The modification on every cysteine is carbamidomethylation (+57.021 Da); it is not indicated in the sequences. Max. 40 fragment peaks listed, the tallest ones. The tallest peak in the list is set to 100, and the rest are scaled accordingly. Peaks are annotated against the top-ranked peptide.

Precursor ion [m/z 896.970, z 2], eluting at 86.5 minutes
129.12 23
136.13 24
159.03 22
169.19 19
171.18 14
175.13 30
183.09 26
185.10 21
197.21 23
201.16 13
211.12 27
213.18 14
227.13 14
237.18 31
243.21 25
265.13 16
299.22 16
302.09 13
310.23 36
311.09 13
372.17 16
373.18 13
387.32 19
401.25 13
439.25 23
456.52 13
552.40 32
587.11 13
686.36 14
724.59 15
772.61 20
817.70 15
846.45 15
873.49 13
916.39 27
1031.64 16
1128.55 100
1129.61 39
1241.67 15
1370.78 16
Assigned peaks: y1 +R (175.13) | y3 +PD (387.32) | y5 +AE (587.11) | y6 +V (686.36) | y8 +TE (916.39) | y9 +D (1031.64) | y10 +P (1128.55) | y11 +L (1241.67) | y12 +E (1370.78) | b2 +LP (211.12) | b3 +V (310.23) | b5 +IE (552.40) | a2 (183.09) | y10 13C (1129.61)
Putative peptide: LPVIELPDTEVAEPDR, very strong, 99%
Calculated mass: 1791.9254 Da
Bonds covered: 11 of 15
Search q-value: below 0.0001
Order taken from the database: L1-P2, T9-E10, A12-E13, P14-D15

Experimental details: Sample source (organism): Mycolicibacterium smegmatis. Experimental condition: material: whole cells; medium: Middlebrook 7H9; time: mid-exponential phase (OD600 0.8); genotype: wild type. Peptides were produced with trypsin as the protease. Instrument = Orbitrap Fusion. Expect fragment mass errors of up to 0.5 m/z.